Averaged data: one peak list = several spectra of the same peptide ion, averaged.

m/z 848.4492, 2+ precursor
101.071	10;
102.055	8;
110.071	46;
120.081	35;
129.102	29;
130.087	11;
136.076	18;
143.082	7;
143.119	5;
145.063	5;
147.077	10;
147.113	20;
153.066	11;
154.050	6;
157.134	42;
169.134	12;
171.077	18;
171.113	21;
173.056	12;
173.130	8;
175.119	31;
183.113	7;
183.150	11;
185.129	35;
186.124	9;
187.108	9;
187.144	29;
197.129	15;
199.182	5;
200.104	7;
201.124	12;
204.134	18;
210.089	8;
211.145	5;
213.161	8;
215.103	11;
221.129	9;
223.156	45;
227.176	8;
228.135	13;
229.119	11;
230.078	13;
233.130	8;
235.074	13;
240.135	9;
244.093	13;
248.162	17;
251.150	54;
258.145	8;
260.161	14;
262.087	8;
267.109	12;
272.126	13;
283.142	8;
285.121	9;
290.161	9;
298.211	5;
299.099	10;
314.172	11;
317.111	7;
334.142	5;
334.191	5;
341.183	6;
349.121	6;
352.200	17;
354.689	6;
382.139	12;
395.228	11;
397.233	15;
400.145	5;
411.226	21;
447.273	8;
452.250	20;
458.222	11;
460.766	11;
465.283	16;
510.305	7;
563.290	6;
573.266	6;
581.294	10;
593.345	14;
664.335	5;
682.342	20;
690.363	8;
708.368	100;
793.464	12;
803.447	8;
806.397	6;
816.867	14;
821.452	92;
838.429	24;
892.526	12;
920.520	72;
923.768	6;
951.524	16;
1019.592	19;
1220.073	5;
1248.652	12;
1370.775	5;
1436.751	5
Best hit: HITLQDIVVDGGSTLGA 0.99
Modified residues: none | Formula: C73H122N20O26 | Calculated monoisotopic mass: 1694.8839 Da | Explained intensity: 44% | Bonds covered: 11 of 16 | Organism: Escherichia coli | Residues the ladder does not order: H1-I2, D10-G12, S13-T14, G16-A17
Fragment annotation: y2 +GA = 147.077, y3 +L = 260.161, b2 +HI = 251.150, b3 +T = 352.200, b4 +L = 465.283, b5 +Q = 593.345, b6 +D = 708.368, b7 +I = 821.452, b8 +V = 920.520, b8^2+ = 460.766, b9 +V = 1019.592, b9^2+ = 510.305, b12 +DGG = 1248.652, b14 +ST = 1436.751, b3-H2O = 334.191, b4-H2O = 447.273, b6-H2O = 690.363, b7-H2O = 803.447, b8-NH3^2+ = 452.250, a2 = 223.156, a7 = 793.464, a8 = 892.526, internal DGG = 230.078, internal VDG = 272.126, internal VVD = 314.172, internal DGGS = 317.111, internal TLQD = 458.222, Q immonium = 101.071, H immonium = 110.071

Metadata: The sample was prepared from Escherichia coli. MS2 fragmentation method: HCD.